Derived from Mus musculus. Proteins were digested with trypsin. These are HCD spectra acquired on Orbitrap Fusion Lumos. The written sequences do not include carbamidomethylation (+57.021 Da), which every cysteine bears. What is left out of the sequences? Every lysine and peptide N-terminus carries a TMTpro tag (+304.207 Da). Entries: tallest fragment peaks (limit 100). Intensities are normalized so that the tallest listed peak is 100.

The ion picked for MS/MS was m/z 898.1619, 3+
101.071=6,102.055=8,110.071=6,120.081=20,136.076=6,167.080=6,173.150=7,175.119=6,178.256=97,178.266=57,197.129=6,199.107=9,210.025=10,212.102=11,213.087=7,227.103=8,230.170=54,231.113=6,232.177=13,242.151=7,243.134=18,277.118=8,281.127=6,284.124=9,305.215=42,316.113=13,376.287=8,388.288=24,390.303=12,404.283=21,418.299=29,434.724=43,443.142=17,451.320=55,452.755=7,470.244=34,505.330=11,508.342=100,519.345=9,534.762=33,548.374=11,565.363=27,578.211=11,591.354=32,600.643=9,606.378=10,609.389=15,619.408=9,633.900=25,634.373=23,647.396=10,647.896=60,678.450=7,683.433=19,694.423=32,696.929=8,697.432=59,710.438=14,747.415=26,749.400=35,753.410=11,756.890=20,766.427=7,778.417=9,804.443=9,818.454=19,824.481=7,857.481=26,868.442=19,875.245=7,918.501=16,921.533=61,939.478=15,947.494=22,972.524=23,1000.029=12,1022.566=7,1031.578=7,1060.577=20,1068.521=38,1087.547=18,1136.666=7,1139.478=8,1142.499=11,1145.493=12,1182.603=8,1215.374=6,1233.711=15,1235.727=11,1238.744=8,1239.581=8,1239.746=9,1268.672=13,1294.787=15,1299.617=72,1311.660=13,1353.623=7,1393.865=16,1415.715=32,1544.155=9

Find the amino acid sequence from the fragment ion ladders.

The precursor, m/z 898.1619 with charge state 3+, has neutral mass 2691.464 Da.

y-ion series, C-terminus onward, starting at 19.018 (water plus a proton):
y1 451.320: +432.302 = K(+304.21)
y2 508.342: +57.022 = G
y3 694.423: +186.081 = W
y4 857.481: +163.058 = Y
y6 1087.547: +230.066 = perhaps D + D
y8 1299.617: +212.070 = a mass that would fit D + P
The gap from the last y ion to the whole peptide (MH+) is 1392.85, which corresponds to a stretch of undetermined residues

Take a proton (1.007) as the start and read the b series from the N-terminus:
b1 418.299: +417.292 = L/I with the terminal +304.21
b2 519.345: +101.046 = T
b3 634.373: +115.028 = D
b4 749.400: +115.027 = D
b6 1294.787: +545.387 = a mass that would fit K(+304.21) + L/I
b7 1393.865: +99.078 = V

From these steps alone: LTDD{545.387}V{212.070}{230.066}YWGK. L stands for leucine or isoleucine, which have the same mass.

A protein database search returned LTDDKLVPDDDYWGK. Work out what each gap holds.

545.387 = K(tmtpro)L (calculated 545.386)
212.070 = PD (calculated 212.080)
230.066 = DD (calculated 230.054)
The whole peptide comes to 2691.458 Da, against 2691.464 measured.

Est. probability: 0.99
Fragment assignments: 136.076: imm Y; 305.215: intact tag; 390.303: a(1); 418.299: b(1); 443.142: internal PDDD; 451.320: y(1); 508.342: y(2); 519.345: b(2); 591.354: b(5)++; 606.378: a(3); 634.373: b(3); 647.896: b(6)++; 694.423: y(3); 697.432: b(7)++; 749.400: b(4); 857.481: y(4); 918.501: b(11)++; 1000.029: b(12)++; 1087.547: y(6); 1294.787: b(6); 1299.617: y(8); 1393.865: b(7)
Likely interfering peptide: VTTM(ox)DAELEFAIQPNTTGK, charge 3, m/z 897.48; its peaks: 505.330: b(2); 609.389: y(3); 710.438: y(4); 753.410: b(4); 824.481: y(5); 868.442: b(5); 921.533: y(6); 939.478: b(6); 1068.521: b(7); 1233.711: y(9)